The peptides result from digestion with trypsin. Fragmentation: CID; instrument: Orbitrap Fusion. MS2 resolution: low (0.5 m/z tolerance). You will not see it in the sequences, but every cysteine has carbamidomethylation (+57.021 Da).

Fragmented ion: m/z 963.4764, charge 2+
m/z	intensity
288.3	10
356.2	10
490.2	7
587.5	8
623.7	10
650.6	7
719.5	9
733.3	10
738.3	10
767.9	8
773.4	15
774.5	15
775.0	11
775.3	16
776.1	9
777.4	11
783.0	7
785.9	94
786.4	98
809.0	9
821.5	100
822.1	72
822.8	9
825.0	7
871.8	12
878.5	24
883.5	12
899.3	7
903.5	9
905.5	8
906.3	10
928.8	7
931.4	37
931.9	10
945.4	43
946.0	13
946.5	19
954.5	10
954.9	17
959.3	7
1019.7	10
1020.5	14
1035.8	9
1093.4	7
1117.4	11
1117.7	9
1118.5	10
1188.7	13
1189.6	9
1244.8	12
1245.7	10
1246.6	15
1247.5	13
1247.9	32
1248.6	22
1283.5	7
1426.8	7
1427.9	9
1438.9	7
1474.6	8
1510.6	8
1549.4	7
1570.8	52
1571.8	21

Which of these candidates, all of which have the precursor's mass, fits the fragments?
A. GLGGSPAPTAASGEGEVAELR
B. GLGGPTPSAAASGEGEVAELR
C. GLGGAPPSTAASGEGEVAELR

C.

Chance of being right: 0.99
Peak annotations: 288.3 = y(2), 356.2 = b(5), 587.5 = y(5), 738.3 = b(9), 773.4 = y(7), 785.9 = y(16)^2, 821.5 = y(17)^2, 878.5 = y(19)^2, 954.5 = precursor-H2O^2, 959.3 = y(9), 1117.4 = y(11), 1188.7 = y(12), 1189.6 = y(12) M+1, 1438.9 = b(17), 1570.8 = y(16), 1571.8 = y(16) M+1